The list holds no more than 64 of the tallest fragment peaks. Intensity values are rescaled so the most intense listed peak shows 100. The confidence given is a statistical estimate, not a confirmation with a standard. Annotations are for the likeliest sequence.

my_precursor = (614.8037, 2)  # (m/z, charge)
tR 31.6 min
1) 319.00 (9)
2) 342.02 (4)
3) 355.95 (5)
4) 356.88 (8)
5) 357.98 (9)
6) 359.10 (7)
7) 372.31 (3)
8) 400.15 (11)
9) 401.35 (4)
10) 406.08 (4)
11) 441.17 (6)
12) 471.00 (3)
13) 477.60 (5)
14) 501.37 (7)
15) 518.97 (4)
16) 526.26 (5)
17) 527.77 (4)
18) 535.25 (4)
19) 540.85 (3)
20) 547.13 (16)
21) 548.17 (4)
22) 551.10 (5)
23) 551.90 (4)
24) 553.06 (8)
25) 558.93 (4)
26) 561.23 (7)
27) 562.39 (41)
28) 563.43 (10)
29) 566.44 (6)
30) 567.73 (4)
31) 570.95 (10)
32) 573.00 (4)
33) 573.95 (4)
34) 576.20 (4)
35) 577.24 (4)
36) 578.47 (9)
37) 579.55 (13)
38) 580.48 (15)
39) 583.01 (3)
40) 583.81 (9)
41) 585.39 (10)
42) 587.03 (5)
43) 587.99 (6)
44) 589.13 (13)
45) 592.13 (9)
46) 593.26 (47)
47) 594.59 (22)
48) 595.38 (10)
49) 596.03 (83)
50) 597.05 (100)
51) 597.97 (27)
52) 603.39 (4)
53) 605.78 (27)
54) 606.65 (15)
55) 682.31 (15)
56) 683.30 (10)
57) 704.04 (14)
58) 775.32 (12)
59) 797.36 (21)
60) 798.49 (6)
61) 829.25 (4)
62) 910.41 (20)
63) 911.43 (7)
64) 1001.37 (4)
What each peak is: 319.00: b2 | 400.15: y4 | 547.13: b4 | 548.17: b4 isotope | 585.39: y6 | 605.78: prec-H2O^2 | 682.31: y7 | 797.36: y8 | 798.49: y8 isotope | 829.25: b7 | 910.41: y9 | 911.43: y9 isotope
Top candidate: [Carbamidomethyl]-TC[Carbamidomethyl]LDPNAPGVK (confidence 0.40) / none of these (confidence 0.60)
Neutral mass: 1227.593 Da

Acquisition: The enzyme used for digestion was trypsin. Note that fragmentation was by CID. Fragment m/z values are accurate only to about 0.5.